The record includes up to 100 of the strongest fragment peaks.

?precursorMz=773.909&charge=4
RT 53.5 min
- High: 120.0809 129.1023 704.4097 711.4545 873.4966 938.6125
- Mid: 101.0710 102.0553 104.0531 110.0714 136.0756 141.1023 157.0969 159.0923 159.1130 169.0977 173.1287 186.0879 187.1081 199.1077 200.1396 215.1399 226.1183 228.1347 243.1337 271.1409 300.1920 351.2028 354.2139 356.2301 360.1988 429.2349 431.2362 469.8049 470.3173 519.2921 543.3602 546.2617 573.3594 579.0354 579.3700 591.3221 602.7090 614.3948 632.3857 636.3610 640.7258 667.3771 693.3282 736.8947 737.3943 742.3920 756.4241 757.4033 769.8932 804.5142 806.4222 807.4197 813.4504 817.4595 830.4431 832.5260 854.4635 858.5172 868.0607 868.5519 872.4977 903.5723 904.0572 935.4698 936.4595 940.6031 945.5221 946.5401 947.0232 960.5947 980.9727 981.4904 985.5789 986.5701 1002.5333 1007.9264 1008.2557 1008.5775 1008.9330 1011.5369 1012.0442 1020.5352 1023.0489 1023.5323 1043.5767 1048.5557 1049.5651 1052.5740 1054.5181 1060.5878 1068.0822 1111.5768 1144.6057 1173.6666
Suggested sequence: RVYATLPAIFGEDWPQKALELFDAGGAR as its M+1 isotope (0.75); or RVYATLPAIFGEDWPQ[Deamidated]KALELFDAGGAR (0.10)
Either deamidation, or the instrument picked a heavier isotope.
From protein: GreA/GreB family elongation factor (Amuc_0531, B2UNZ9)
Residues: 281-308
Peak annotations (best match): y(4) = 360.1988 | y(5) = 431.2362 | y(6) = 546.2617 | y(7) = 693.3282 | y(8) = 806.4222 | y(9) = 935.4698 | y(10) = 1048.5557 | y(14)^2+ = 736.8947 | b(5) = 591.3221 | b(6) = 704.4097 | b(8) = 872.4977 | b(9) = 985.5789 | b(2)-NH3^2+ = 120.0809 | Q immonium = 101.0710 | E immonium = 102.0553 | Y immonium = 136.0756 | W immonium = 159.0923 | y(14)^2+ M+1 = 737.3943 | y(8) M+1 = 807.4197 | b(8) M+1 = 873.4966 | y(10) M+1 = 1049.5651

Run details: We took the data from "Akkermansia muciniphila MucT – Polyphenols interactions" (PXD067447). Taxon: Akkermansia muciniphila ATCC BAA-835. The peptides result from digestion with trypsin. Tandem mass spectra were obtained on Orbitrap Exploris 480 by means of HCD fragmentation.